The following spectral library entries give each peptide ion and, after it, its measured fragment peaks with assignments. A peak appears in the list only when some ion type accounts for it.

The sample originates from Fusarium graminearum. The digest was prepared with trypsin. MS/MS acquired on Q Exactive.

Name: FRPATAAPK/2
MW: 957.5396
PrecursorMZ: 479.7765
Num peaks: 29
70.066 69 imm. P
84.082 35 imm. K-NH3
101.108 7 imm. K
120.081 10 imm. F
129.103 37 y1-H2O
130.087 10 y1-NH3
147.113 34 y1
169.098 3 internal PA
226.156 26 y2-H2O
227.140 5 y2-NH3
244.166 100 y2
287.152 24 b2-NH3
304.178 14 b2
313.674 5 b6-H2O++
315.204 8 y3
328.193 3 y7++
341.185 3 internal PATA
358.203 3 b7++
412.221 4 internal PATAA
471.265 5 prec-NH3++
555.307 3 b5-H2O
573.317 5 b5
616.357 9 a6
626.343 3 b6-H2O
644.355 25 b6
655.380 9 y7
687.396 63 a7
698.364 4 b7-NH3
715.391 78 b7
Match confidence: 0.99